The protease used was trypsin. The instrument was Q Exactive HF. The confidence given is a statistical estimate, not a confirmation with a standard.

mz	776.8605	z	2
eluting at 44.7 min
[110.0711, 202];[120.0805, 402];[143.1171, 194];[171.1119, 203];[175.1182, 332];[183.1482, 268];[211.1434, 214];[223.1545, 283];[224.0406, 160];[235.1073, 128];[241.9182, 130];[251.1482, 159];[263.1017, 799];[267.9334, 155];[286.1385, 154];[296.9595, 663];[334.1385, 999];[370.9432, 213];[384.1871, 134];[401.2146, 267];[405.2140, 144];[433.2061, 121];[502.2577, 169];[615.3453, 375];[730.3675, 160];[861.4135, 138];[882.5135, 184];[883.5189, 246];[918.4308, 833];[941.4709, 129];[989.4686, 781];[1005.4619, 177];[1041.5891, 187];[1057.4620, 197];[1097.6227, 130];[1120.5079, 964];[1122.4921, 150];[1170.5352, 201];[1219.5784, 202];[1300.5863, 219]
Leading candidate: FDAVMAGMDITPER
Confidence in the match: 99%
Not ruled out: none
Monoisotopic mass: 1551.7062 Da
Precursor mass error: +0.2 ppm
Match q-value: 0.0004
Precursor neutral mass: 1551.706 Da
Peak labels:
mz,ion
120.0805,imm(F)
143.1171,internal AV-CO
171.1119,internal AV
175.1182,y1
235.1073,a2
263.1017,b2
286.1385,internal DAV
334.1385,b3
384.1871,y3-NH3
401.2146,y3
405.2140,a4
433.2061,b4
502.2577,y4
615.3453,y5
730.3675,y6
861.4135,y7
918.4308,y8
989.4686,y9
1120.5079,y10
1219.5784,y11